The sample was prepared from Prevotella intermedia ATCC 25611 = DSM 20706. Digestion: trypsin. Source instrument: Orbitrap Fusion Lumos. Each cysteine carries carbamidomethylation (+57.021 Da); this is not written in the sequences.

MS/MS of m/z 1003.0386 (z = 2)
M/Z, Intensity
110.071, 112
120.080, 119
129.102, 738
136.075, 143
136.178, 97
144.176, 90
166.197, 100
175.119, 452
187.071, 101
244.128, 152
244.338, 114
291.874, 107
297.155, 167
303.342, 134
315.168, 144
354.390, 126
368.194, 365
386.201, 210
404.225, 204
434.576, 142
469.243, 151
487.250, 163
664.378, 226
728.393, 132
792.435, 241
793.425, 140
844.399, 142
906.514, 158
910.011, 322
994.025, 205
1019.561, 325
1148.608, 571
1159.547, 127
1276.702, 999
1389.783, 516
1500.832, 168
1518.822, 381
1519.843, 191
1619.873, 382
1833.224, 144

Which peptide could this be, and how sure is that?
1. ADKATQ[Deamidated]IKENIQFITQR, probability 99%

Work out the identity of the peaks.
175.119 [y1], 404.225 [y3], 664.378 [y5], 792.435 [y6], 1019.561 [y8], 1148.608 [y9], 1276.702 [y10], 1389.783 [y11], 1518.822 [y12], 1619.873 [y13], 910.011 [y15²⁺], 187.071 [b2], 315.168 [b3], 386.201 [b4], 487.250 [b5], 297.155 [b3-H2O], 368.194 [b4-H2O], 469.243 [b5-H2O], 994.025 [precursor-H2O²⁺], 244.128 [int DK], 120.080 [immonium F]

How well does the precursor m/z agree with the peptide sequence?
With a calculated m/z of 1003.0393, the error comes to -0.7 ppm.

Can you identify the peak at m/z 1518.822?
m/z 1518.822 is labelled y12, which refers to the last 12 residues (QIKENIQFITQR), charge 1+.